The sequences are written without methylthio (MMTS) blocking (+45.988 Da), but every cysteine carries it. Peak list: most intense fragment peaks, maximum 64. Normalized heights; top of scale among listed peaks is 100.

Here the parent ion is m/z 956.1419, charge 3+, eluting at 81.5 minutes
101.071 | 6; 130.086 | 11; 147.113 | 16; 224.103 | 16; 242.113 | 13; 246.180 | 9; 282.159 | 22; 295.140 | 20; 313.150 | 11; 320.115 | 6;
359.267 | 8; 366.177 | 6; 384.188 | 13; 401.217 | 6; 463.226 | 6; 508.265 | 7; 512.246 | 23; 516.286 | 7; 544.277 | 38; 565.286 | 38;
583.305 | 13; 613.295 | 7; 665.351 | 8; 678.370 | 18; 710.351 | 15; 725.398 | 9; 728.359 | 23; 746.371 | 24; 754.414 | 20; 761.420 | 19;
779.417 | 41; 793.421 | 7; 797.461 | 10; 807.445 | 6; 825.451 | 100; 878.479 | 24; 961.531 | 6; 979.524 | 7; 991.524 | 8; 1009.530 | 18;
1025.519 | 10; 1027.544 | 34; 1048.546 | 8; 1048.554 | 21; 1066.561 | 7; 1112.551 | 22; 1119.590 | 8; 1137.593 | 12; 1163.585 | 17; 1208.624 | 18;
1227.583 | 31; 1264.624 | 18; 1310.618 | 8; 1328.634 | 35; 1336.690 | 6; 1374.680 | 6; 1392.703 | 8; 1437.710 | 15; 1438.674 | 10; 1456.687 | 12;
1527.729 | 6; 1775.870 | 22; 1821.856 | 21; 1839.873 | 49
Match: TTPPSVYPLAPGSAAQTN[Deamidated]SM[Oxidation]VTLGCLVK
ID confidence: very strong
Matched intensity: 66%
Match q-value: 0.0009
Order not shown by the fragments: T1-V6, P8-A10, P11-A14
Annotated peaks:
imm Q: 101.071
y1-NH3: 130.086
y1: 147.113
PGS-H2O internal: 224.103
PGS internal: 242.113
y2: 246.180
APGS internal: 313.150
y3: 359.267
PGSAA internal: 384.188
y4: 508.265
PGSAAQ internal: 512.246
PPSVY internal: 544.277
y5: 565.286
b6: 583.305
y6: 678.370
b7-H2O: 728.359
b7: 746.371
y7: 779.417
y8: 878.479
b10-H2O: 1009.530
y9: 1025.519
b10: 1027.544
y10-CH4SO: 1048.554
y10: 1112.551
y11-CH4SO: 1163.585
y11: 1227.583
y12-CH4SO: 1264.624
y12-H2O: 1310.618
y12: 1328.634
y27-NH3 2+: 1374.680
b15-H2O: 1392.703
y13-H2O: 1438.674
y13: 1456.687
y14: 1527.729
y18-CH4SO: 1775.870
y18-H2O: 1821.856
y18: 1839.873

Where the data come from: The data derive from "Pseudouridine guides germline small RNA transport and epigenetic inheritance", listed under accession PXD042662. Organism(s): Arabidopsis thaliana. Anti-GFP magnetic bead co-IP from GFP-NHP2 or Col-0 tissue; in-solution trypsin digestion (TCEP, MMTS); Evosep One 88 min gradient on C18 column; Orbitrap Exploris 480, positive mode DDA, HCD. The digesting enzyme was trypsin. MS instrument: Orbitrap Exploris 480.